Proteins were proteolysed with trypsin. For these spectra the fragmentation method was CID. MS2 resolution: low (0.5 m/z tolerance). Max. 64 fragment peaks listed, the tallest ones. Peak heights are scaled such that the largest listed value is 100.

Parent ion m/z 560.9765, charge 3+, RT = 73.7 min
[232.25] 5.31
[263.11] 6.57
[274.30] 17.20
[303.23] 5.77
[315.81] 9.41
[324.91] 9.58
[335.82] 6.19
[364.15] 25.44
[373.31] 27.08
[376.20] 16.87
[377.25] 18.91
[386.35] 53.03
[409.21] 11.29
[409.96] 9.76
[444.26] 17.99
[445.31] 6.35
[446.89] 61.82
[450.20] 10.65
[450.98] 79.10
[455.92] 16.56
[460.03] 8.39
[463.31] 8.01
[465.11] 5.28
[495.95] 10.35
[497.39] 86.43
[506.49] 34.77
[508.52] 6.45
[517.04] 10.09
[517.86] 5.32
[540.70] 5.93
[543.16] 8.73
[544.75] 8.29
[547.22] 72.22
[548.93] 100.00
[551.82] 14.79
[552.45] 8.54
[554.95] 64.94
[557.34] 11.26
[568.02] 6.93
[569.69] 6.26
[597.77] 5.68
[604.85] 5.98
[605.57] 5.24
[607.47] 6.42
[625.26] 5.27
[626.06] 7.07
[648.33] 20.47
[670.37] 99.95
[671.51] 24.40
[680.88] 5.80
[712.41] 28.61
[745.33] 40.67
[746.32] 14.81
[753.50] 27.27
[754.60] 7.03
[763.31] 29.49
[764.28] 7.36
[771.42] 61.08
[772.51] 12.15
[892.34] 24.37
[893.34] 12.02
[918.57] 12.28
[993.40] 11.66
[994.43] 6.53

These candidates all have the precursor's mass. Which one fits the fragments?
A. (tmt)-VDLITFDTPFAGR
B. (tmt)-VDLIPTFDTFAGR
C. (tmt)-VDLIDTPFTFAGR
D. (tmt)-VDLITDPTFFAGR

(A)

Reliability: very high, 99%
Identified fragments: b4 670.37, y9-H2O++ 497.39, b6-H2O++ 450.98, y5 547.22, prec-H2O+++ 554.95, b5 771.42, b5++ 386.35, y9++ 506.49, y7 763.31, y7-H2O++ 373.31, b4 M+1 671.51, y8-H2O 892.34, y6 648.33, b2 444.26, y5++ 274.30, y8++ 455.92, b6 918.57, b5 M+1 772.51, y8-H2O M+1 893.34, y9-H2O 993.40, b3 557.34, y4 450.20, y6++ 324.91, y6-H2O++ 315.81, b6++ 460.03, y7 M+1 764.28, b9-H2O++ 607.47, b2 M+1 445.31, b10-H2O++ 680.88, y3 303.23